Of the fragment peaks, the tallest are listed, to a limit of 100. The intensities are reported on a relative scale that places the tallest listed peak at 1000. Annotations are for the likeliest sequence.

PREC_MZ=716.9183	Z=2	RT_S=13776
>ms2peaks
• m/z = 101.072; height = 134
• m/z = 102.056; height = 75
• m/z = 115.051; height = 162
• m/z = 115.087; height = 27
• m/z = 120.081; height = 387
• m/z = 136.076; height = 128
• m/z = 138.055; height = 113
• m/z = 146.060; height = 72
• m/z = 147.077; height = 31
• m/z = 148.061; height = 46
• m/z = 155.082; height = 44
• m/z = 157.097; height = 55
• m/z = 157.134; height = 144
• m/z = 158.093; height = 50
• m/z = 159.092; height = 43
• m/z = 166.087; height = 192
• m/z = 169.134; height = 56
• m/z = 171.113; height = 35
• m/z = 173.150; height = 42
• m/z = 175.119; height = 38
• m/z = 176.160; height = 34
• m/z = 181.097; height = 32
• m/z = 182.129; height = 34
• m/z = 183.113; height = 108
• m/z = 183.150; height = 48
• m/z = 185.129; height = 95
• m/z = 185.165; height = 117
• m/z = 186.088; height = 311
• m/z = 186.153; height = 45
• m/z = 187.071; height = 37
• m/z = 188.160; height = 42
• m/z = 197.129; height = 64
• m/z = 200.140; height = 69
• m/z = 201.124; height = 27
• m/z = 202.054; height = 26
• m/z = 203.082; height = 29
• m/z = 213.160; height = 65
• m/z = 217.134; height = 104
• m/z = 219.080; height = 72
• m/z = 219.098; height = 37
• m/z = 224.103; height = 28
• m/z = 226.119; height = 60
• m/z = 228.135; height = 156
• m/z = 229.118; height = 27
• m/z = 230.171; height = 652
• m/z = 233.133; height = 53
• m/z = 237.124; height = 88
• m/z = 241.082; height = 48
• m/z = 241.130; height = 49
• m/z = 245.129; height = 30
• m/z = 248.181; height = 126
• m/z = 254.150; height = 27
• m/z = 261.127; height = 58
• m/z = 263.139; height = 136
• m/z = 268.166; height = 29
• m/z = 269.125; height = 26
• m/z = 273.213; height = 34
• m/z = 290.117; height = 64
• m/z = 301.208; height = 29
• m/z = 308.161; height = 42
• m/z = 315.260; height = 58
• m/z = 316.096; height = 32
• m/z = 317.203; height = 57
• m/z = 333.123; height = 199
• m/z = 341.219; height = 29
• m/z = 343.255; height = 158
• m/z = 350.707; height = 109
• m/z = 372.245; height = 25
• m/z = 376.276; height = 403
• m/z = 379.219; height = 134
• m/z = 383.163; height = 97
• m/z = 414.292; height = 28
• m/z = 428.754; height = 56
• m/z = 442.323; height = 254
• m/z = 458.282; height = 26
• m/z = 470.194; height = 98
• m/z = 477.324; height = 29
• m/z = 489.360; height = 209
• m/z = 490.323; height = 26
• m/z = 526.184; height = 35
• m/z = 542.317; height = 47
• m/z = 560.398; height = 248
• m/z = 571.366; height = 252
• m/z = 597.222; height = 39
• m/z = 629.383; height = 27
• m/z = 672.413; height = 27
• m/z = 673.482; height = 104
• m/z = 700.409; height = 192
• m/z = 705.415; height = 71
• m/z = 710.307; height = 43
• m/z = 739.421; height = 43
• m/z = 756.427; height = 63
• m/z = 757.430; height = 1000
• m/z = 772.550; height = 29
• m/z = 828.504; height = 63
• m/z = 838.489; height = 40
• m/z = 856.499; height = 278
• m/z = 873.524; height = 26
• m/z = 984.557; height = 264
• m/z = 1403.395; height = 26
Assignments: 166.087 y1 +F, 237.124 y2 +A, 343.255 b1 +(+229.16)-L, 442.323 b2 +V, 571.366 b3 +E, 700.409 b4 +E, 757.430 b5 +G, 856.499 b6 +V, 984.557 b7 +Q, 739.421 b5-18, 838.489 b6-18, 315.260 a1, 672.413 a4, 828.504 a6, 341.219 int(QVL), 101.072 imm(Q), 102.056 imm(E), 120.081 imm(F), 230.171 cleaved tag
Leading candidate: (+229.16)-LVEEGVQVLAF
How sure: 0.99
Theoretical neutral mass: 1431.8176 Da; Error: +3.1 ppm; Share of listed intensity explained: 42%; Bond coverage: 9 of 10; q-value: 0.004; From protein: argininosuccinate synthase (ASS1, R1F6E1); Species: Emiliania huxleyi; Cleavage: one end was not made by the enzyme

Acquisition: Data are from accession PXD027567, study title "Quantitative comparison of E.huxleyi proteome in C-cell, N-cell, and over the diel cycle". organism=Emiliania huxleyi. Digestion was done with trypsin. Instrument: Q Exactive HF (fragmentation by HCD).